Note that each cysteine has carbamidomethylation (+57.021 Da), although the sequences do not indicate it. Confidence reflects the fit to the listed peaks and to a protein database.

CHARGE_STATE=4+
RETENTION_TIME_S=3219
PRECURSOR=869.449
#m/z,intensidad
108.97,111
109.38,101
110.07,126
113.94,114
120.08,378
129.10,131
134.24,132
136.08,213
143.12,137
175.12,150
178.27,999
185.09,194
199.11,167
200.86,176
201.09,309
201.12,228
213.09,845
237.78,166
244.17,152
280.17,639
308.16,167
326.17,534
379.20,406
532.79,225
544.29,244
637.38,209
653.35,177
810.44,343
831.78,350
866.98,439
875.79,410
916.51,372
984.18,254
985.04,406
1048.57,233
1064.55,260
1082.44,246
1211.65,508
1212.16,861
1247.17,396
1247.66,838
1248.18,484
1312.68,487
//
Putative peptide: EPVAEPDIMATN[Ammonia-loss]GVVHVITNVLQPPANRPQER [unlikely, 35%]
Precursor neutral mass: 3473.767 Da
Fragment ions: 110.07 imm(H), 175.12 y1, 199.11 a2, 308.16 b3-H2O, 326.17 b3, 379.20 b4-H2O, 532.79 y9^2, 653.35 y11^2, 810.44 y14^2, 831.78 y23^3, 866.98 y15^2, 916.51 y16^2, 985.04 y17^2, 1064.55 y9, 1211.65 y22^2, 1212.16 y22^2+i, 1247.17 y23^2, 1247.66 y23^2+i, 1312.68 y24^2

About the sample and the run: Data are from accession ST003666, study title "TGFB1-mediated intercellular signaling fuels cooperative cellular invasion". The analysed material came from Homo sapiens. Sample conditions: material: conditioned medium; strain: follower subpopulation. Protease: trypsin. MS instrument: Thermo Orbitrap Fusion Lumos Tribrid | fragmentation: HCD.